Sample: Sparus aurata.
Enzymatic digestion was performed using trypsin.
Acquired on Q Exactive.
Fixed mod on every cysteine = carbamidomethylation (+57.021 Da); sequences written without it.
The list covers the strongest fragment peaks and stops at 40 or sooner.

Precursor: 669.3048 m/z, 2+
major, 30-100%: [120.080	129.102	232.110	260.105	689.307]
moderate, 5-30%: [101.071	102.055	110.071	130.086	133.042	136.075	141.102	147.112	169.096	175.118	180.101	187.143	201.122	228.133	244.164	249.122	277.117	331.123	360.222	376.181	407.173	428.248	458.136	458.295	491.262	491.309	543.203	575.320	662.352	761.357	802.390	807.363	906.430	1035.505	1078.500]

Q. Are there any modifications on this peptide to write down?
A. No reportable modification.

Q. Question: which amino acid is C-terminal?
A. K, that is, lysine.

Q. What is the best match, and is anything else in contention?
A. CVFELPSENDK
Match probability: 99%

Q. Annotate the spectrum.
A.
y(1) +K: 147.112
y(3) +ND: 376.181
y(6) +PSE: 689.307
y(7) +L: 802.390
y(9) +FE: 1078.500
b(2) +CV: 260.105
b(3) +F: 407.173
y(1)-H2O: 129.102
y(1)-NH3: 130.086
a(1): 133.042
a(2): 232.110
internal-FE-CO: 249.122
internal-FE: 277.117
internal-SEN: 331.123
internal-PSEND: 543.203
imm. E: 102.055
imm. F: 120.080